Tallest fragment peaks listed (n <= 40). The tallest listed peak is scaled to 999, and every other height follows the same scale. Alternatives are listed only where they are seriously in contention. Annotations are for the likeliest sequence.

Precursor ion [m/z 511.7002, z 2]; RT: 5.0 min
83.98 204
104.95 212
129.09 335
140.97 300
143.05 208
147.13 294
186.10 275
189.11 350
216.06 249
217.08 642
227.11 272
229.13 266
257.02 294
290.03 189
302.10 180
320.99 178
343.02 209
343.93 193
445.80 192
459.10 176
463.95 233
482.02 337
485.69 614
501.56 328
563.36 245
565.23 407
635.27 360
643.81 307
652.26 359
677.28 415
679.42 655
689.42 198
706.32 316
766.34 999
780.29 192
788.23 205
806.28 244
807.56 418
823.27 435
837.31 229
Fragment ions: 147.13 y1 | 563.36 y5 | 677.28 y7 | 806.28 y8 | 217.08 b2 | 129.09 y1-H2O | 788.23 y8-H2O | 189.11 a2
ID: SEEGGDGDEK [90%]
Mods: none | Elemental formula: C38H59N11O22 | Calculated monoisotopic mass: 1021.3836 Da | Precursor mass error: +2.2 ppm | Explained intensity: 21% | From protein: Plasma membrane calcium-transporting ATPase 1 (ATP2B1, P20020) | Position in protein: 338-347 | Residues whose order the peaks leave open: S1-E2, D6-E9

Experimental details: The analysed material came from Homo sapiens. Proteolysis was carried out with trypsin. Tandem mass spectra were obtained on Orbitrap Eclipse by means of HCD fragmentation. MS2 resolution: low (0.5 m/z tolerance).